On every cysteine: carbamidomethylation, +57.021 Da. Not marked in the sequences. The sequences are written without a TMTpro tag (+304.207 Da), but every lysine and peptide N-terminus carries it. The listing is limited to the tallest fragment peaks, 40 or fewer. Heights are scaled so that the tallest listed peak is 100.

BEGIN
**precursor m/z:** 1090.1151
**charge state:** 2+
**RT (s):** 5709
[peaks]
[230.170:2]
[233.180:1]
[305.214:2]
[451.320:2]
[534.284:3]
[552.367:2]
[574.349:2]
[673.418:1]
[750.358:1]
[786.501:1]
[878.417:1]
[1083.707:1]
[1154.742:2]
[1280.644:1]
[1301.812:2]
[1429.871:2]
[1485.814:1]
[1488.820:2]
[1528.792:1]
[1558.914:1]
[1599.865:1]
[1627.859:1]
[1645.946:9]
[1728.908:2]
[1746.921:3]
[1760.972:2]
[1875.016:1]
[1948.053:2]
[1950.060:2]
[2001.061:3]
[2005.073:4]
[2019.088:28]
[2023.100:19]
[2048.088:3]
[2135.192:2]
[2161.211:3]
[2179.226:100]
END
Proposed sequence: no confident match
Observed mass: 2178.216 Da

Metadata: Origin (species): Rattus norvegicus. Sample details: material: hippocampus; time: aged (70 weeks old at start); tmt mix: ethanol gavage and water gavage rats; fraction: 9. Proteolysis was carried out with trypsin. Mass spectrometer: Q Exactive HF.